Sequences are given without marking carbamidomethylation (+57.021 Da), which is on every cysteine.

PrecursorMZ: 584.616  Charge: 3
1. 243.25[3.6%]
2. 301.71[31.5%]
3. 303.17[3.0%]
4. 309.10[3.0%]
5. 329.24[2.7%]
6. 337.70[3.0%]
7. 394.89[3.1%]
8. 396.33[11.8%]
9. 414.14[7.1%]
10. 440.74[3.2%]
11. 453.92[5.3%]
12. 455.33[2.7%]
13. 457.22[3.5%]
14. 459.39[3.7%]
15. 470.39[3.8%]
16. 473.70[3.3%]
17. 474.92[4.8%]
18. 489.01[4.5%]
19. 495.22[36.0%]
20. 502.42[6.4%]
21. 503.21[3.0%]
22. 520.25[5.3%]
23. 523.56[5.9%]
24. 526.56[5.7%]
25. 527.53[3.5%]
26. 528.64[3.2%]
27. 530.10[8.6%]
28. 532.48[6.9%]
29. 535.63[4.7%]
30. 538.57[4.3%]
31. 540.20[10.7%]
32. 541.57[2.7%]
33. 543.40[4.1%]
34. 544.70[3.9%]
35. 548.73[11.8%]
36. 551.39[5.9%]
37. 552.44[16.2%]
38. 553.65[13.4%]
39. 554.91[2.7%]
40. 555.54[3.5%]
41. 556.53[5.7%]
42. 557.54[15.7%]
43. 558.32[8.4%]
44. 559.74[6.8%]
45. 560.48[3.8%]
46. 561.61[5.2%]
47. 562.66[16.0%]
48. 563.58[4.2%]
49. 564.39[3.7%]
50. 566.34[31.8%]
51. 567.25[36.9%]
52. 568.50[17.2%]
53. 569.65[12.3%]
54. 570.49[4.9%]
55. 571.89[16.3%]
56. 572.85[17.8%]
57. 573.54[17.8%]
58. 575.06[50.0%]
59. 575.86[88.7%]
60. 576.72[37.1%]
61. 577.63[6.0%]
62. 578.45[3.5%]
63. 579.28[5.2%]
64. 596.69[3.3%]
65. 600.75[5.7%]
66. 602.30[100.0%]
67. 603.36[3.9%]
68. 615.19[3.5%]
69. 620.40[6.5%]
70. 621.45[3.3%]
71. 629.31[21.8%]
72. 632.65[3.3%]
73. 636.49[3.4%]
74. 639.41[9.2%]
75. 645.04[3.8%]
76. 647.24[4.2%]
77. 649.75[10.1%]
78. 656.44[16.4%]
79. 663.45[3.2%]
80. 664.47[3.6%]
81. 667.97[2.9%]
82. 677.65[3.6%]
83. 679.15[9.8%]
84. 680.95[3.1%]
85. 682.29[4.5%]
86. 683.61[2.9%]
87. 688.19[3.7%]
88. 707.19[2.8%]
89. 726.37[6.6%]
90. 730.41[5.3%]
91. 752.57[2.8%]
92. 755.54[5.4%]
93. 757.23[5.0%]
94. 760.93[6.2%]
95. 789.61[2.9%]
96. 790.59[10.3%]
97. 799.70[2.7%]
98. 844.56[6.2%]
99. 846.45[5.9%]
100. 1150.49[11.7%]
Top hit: GPP[+15.9949]GAVGSP[+15.9949]GVNGAP[+15.9949]GEAGR (tentative); GP[+15.9949]PGAVGSP[+15.9949]GVNGAP[+15.9949]GEAGR (tentative)
From protein: Collagen alpha-2(I) chain (COL1A2, P08123)
Residues: 907-926
Organism: Homo sapiens
Observed mass: 1750.826 Da
Identified fragments (best match):
m/z 303.17: y3+
m/z 602.30: y6+
m/z 301.71: y6++
m/z 730.41: y8+
m/z 557.54: y12++
m/z 629.31: y14++
m/z 679.15: y15++
m/z 495.22: b6+
m/z 552.44: b7+
m/z 639.41: b8+
m/z 540.20: b13++
m/z 1150.49: b14+
m/z 575.86: b14++
m/z 656.44: y7-NH3+
m/z 790.59: y18-H2O++
m/z 396.33: b5+ or b10-H2O++
m/z 548.73: y12-NH3++ or y12-H2O++
m/z 603.36: y6+ 13C

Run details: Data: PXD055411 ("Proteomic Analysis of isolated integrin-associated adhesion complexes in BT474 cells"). The sample analysed here came from Homo sapiens. Sample details: strain: BT474; material: isolated integrin-associated adhesion complexes. The peptides were measured on LTQ FT. Low-resolution MS/MS; allow 0.5 m/z on fragment masses.